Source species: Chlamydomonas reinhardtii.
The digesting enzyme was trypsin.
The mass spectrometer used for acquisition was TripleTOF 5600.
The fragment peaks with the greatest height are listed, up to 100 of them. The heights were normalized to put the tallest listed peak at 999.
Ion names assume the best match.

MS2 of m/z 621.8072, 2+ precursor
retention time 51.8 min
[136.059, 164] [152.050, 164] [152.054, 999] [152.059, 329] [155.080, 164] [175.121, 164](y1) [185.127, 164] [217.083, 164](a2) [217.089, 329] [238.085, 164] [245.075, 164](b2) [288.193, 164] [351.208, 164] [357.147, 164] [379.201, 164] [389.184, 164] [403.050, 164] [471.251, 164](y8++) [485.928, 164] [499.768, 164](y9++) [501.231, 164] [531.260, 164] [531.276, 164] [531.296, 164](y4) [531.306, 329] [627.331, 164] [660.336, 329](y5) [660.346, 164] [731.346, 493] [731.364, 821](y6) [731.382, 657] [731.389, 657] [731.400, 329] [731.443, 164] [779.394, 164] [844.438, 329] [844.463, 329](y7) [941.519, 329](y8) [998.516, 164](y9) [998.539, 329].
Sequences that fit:
#1 DEGPIAENEIR (0.99)
Modified residues: none; Precursor error: +8.9 ppm; Share of listed intensity explained: 27%; Cleavages seen: 7 of 10; Protein's organism: Chlamydomonas reinhardtii; Precursor neutral mass: 1241.600 Da; Order not fixed by the main ion series: D1-E2, N8-I10